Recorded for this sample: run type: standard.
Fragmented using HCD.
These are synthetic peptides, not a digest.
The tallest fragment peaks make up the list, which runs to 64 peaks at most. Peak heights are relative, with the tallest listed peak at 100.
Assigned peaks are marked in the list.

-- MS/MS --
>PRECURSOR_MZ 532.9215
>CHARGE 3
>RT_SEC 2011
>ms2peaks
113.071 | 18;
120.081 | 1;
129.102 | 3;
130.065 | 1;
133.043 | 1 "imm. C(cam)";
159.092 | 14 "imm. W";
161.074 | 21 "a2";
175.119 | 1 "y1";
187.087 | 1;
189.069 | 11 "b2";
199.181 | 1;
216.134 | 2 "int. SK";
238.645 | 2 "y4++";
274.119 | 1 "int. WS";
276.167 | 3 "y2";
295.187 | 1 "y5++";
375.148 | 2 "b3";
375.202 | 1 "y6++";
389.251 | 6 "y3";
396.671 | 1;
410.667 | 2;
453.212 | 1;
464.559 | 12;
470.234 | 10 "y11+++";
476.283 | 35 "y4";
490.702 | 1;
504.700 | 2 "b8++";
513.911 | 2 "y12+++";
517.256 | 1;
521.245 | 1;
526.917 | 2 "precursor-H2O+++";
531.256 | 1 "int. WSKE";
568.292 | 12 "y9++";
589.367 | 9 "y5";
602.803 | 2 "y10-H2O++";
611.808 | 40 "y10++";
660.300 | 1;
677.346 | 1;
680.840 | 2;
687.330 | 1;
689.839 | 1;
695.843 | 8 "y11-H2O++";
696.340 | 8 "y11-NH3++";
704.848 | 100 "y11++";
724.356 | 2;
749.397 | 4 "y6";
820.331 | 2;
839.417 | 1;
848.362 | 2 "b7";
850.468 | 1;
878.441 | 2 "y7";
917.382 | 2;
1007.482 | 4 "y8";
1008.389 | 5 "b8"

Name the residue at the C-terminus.
Arginine, symbol R.

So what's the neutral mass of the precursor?
M = (m/z − 1.00728) × 3 = 1595.743 Da.

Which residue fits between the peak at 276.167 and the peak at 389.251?
The two peaks differ by 113.084; this matches leucine or isoleucine (L/I), residue mass 113.084.

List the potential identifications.
1) GMWSKEEC[+57.0215]ISLTR	99%